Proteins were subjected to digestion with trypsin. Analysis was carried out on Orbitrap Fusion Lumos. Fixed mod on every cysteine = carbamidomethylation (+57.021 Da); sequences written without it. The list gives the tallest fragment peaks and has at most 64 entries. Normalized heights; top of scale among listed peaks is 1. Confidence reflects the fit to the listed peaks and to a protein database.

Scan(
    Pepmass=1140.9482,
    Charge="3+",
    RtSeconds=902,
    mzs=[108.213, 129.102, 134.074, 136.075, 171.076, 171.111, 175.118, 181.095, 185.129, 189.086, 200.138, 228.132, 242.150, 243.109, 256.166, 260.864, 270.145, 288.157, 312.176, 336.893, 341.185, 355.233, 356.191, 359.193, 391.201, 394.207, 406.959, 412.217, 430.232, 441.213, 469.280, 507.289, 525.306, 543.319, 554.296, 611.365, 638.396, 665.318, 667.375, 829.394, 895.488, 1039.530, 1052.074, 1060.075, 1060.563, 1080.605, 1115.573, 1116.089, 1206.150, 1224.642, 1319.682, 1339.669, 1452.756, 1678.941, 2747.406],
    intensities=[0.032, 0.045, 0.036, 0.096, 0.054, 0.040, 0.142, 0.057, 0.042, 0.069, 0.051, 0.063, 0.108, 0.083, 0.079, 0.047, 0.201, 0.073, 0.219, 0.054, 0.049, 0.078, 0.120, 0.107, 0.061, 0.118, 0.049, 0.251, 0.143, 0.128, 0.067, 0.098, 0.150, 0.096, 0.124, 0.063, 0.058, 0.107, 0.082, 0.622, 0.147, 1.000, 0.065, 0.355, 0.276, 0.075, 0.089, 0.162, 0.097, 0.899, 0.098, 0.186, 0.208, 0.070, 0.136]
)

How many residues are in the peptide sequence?
31 residues in total.

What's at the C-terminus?
Arginine (R).

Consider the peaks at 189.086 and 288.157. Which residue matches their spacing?
Gap of 99.071 observed, consistent with residue mass 99.068 for valine (V).

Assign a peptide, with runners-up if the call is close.
#1 STVAALLQNLYQPTGGQLLLDGKPLPQYEHR [almost certain]

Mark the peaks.
y1 = 175.118 | y2 = 312.176 | y3 = 441.213 | y6 = 829.394 | y8 = 1039.530 | y10 = 1224.642 | y11 = 1339.669 | y12 = 1452.756 | y14 = 1678.941 | y19^2+ = 1060.075 | b2 = 189.086 | b3 = 288.157 | b4 = 359.193 | b5 = 430.232 | b6 = 543.319 | y15-17^2+ = 895.488 | y20-17^2+ = 1115.573 | y24-18 = 2747.406 | b2-18 = 171.076 | b3-18 = 270.145 | b4-18 = 341.185 | b5-18 = 412.217 | b6-18 = 525.306 | b7-18 = 638.396 | internal VA = 171.111 | internal AL = 185.129 | internal NL-28 = 200.138 | internal NL = 228.132 | internal LQ = 242.150 | internal QN = 243.109 | internal AAL = 256.166 | internal LLQ = 355.233 | internal LQN = 356.191 | internal LLQN = 469.280 | internal PTGGQL = 554.296 | immonium Y = 136.075

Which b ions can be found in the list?
b2, b3, b4, b5 and b6.